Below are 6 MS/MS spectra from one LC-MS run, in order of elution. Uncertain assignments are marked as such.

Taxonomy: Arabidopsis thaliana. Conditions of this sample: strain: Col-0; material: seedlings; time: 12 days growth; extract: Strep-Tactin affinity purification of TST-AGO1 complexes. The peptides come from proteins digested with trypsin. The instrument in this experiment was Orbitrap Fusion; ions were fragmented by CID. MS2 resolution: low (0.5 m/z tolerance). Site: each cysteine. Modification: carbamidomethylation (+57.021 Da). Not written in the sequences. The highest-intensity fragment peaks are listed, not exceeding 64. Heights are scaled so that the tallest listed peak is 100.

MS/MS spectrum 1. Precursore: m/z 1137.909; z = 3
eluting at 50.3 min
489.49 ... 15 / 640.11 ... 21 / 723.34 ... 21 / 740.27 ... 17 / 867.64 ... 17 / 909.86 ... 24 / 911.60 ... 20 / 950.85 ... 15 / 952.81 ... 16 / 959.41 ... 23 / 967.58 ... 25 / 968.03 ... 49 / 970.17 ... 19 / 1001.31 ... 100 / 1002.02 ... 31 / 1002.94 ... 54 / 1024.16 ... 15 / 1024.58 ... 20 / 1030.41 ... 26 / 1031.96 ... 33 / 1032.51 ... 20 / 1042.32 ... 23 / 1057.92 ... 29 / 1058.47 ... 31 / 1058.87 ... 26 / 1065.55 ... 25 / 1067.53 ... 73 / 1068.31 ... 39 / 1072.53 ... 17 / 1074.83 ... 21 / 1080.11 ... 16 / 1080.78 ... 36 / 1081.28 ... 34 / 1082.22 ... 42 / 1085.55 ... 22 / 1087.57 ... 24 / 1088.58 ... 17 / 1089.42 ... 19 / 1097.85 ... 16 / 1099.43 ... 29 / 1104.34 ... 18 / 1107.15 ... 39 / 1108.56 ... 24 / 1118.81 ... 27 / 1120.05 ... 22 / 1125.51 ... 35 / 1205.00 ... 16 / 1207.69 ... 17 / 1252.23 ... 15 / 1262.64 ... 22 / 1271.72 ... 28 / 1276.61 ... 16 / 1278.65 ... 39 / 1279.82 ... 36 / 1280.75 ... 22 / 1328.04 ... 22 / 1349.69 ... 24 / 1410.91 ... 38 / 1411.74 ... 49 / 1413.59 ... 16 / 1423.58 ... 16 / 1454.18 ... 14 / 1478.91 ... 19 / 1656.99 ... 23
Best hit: FIDEGTVVHGNQIPVNNVQ(+0.98)APVNTYQDTAAAK
Reliability: likely, 65%
Alternatives: FIDEGTVVHGNQIPVNNVQAPVNTYQDTAAAK isolated at M+1 (long shot, 10%); FIDEGTVVHGNQIPVNN(+0.98)VQAPVNTYQDTAAAK (long shot, 5%)
Observed mass: 3410.705 Da
Fragment ions (best match): y27+++ (950.85), y18++ (952.81), b18++ (967.58), y19++ (1001.31), b19++ (1031.96), y20++ (1057.92), b20++ (1067.53), y10+ (1082.22), b21-H2O++ (1107.15), y23++ (1207.69), y24++ (1276.61), y12+ (1278.65), y12+ isotope (1279.82), y13+ (1349.69), y28++ (1454.18)

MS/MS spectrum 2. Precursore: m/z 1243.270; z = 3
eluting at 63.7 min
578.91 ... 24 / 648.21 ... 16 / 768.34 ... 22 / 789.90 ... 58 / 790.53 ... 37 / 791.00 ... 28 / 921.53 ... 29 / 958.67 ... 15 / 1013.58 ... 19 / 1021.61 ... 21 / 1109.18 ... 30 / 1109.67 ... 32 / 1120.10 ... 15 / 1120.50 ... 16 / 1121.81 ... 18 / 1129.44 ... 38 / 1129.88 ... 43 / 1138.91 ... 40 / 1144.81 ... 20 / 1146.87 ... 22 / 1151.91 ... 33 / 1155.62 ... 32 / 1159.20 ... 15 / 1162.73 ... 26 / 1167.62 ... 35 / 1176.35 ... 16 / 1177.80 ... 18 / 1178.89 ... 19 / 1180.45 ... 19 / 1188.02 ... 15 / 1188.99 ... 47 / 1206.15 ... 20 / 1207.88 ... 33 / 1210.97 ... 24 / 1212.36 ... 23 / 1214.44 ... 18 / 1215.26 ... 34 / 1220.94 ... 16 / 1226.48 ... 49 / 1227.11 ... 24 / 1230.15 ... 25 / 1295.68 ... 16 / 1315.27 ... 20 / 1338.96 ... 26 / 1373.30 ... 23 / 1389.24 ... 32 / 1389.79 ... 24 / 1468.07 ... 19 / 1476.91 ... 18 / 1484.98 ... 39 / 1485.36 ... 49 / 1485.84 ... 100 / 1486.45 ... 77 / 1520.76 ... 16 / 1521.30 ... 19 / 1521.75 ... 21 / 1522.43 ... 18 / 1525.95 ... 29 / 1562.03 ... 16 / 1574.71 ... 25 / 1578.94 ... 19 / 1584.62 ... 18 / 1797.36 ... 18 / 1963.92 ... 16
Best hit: ELSNEDAPENN(+0.98)PQFTTVYVGNLSPEVTQLDLHR
Reliability: long shot, 35%
Alternatives: ELSNEDAPENNPQFTTVYVGNLSPEVTQ(+0.98)LDLHR (long shot, 20%); ELSNEDAPENNPQFTTVYVGN(+0.98)LSPEVTQLDLHR (long shot, 5%); ELSNEDAPEN(+0.98)NPQFTTVYVGNLSPEVTQLDLHR (long shot, 5%)
Observed mass: 3726.788 Da
Fragment ions (best match): y14++ (789.90), b21-H2O++ (1151.91), y31+++ (1162.73), y10+ (1207.88), b11+ (1214.44), y23++ (1315.27), y12-H2O+ (1389.79), y26++ (1485.36), y27++ (1520.76), y13+ (1521.75), y14+ (1578.94)

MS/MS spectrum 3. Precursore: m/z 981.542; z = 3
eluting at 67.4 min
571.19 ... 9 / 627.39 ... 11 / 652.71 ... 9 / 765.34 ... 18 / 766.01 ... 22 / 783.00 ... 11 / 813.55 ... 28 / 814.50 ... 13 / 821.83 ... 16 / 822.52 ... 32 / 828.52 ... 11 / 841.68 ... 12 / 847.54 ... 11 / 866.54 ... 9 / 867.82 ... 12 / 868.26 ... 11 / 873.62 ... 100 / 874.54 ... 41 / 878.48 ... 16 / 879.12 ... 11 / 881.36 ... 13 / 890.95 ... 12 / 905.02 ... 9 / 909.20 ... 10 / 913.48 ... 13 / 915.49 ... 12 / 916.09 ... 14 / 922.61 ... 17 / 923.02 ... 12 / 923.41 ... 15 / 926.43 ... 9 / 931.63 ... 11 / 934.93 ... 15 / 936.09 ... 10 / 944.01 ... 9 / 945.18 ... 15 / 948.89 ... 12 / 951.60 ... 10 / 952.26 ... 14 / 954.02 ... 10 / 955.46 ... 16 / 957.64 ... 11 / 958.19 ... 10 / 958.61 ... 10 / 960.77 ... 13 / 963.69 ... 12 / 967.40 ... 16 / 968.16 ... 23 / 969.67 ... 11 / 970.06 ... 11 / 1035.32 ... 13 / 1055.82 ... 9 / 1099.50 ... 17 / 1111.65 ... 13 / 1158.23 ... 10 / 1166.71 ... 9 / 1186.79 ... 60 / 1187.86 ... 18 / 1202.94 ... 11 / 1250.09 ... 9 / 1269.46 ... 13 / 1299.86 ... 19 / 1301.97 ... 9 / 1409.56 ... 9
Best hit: ILREDGEPVGYNDALISILPSFPGIKK isolated at M+1
Reliability: likely, 80%
Alternatives: ILREDGEPVGYNDALITVLPSFPGIKK isolated at M+1 (long shot, 5%)
Observed mass: 2941.604 Da (M+1 peak)
Fragment ions (best match): b5+ (627.39), b14++ (765.34), y8+ (873.62), y8+ isotope (874.54), b16++ (878.48), y18++ (967.40), y9-NH3+ or b18-H2O++ (969.67), b19++ (1035.32), y22++ (1158.23), y11+ (1186.79), y11+ isotope (1187.86), y12+ (1299.86)

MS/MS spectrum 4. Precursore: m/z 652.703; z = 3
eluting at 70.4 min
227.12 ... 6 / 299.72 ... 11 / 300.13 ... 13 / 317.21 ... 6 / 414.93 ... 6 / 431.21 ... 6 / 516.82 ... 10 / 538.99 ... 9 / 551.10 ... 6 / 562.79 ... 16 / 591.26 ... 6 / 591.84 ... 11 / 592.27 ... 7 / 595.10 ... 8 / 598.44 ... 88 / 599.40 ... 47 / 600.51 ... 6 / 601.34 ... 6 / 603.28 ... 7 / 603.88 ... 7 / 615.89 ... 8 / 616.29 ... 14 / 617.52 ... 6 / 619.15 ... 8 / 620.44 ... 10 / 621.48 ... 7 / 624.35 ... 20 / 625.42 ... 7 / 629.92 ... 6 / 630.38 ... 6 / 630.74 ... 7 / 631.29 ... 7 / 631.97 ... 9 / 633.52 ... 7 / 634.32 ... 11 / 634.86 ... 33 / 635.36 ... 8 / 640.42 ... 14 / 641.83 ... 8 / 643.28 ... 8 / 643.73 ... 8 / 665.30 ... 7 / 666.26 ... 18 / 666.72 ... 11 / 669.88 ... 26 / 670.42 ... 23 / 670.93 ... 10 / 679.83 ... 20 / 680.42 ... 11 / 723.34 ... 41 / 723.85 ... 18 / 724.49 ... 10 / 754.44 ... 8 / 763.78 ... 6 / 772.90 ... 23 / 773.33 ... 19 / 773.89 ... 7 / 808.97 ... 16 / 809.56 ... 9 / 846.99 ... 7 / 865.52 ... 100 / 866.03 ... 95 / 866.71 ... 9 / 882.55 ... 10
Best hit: LINAVIAEVEAGGVPALAAR plus a sodium ion in place of a proton (+21.982 Da), site not determined
Reliability: very likely, 90%
Observed mass: 1955.087 Da
Fragment ions: b2+ (227.12), y6++ (299.72), y3+ (317.21), y6+ (598.44), b6+ (624.35), b6+ isotope (625.42), b13++ (630.38), y13++ (631.29), y14++ (666.72), b14++ (679.83), y15++ (723.34), y8+ (754.44), y16++ (772.90), y18++ (865.52), y10+ (882.55)

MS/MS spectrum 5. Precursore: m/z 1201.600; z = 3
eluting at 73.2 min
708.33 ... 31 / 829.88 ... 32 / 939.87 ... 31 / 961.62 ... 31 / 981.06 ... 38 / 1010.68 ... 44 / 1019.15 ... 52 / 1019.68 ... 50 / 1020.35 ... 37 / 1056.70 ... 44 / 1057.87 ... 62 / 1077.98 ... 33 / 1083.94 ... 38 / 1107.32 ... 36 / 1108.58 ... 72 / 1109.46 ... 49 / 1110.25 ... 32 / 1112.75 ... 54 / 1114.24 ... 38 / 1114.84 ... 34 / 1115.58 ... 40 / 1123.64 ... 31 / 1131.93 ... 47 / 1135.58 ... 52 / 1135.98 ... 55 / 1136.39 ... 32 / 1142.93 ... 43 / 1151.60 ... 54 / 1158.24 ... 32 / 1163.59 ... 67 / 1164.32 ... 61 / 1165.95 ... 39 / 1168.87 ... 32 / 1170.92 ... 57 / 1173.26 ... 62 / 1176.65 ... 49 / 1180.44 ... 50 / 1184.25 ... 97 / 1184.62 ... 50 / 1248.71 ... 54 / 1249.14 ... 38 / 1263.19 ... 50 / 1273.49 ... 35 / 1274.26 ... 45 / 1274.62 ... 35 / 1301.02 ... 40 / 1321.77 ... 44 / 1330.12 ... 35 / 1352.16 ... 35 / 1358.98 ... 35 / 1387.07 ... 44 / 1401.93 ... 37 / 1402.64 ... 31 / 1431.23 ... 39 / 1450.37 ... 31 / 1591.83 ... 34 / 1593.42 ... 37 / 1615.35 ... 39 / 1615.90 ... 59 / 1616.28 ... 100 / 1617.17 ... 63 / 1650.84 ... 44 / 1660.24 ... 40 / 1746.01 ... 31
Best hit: unidentified
Observed mass: 3601.778 Da

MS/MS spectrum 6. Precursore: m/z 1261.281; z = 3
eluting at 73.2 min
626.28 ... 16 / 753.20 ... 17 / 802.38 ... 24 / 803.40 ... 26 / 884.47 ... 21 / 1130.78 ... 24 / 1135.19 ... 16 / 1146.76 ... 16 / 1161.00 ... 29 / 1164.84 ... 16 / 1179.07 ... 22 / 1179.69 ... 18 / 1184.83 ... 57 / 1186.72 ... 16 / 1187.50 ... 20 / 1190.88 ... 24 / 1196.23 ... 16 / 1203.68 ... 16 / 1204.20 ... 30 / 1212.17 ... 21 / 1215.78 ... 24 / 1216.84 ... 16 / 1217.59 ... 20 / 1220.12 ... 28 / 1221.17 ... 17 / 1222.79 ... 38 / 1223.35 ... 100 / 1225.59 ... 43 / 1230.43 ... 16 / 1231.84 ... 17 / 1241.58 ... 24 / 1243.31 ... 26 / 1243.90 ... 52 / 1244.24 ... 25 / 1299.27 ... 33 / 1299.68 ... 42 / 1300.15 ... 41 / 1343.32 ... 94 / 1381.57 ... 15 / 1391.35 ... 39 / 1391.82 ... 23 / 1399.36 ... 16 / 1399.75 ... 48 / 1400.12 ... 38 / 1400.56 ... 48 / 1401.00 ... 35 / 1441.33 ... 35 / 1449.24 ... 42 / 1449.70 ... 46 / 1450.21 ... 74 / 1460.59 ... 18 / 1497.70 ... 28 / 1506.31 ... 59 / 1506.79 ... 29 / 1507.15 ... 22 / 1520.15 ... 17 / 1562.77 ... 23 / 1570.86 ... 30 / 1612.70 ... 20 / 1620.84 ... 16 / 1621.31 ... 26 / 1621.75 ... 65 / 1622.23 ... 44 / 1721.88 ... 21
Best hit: IVQSLTEIVNSPEAEIYAMLKECN(+0.98)MDPNETVSR
Reliability: toss-up, 45%
Alternatives: IVQSLTEIVNSPEAEIYAMLKECNMDPN(+0.98)ETVSR (long shot, 30%)
Observed mass: 3780.821 Da
Fragment ions (best match): y7+ (802.38), b8+ (884.47), y20++ (1186.72), y31+++ (1190.88), b22++ (1230.43), y22++ (1299.68), y23++ (1343.32), y24++ (1400.56), y25++ (1449.70), y26++ (1506.31), y27++ (1570.86), y28++ (1621.31)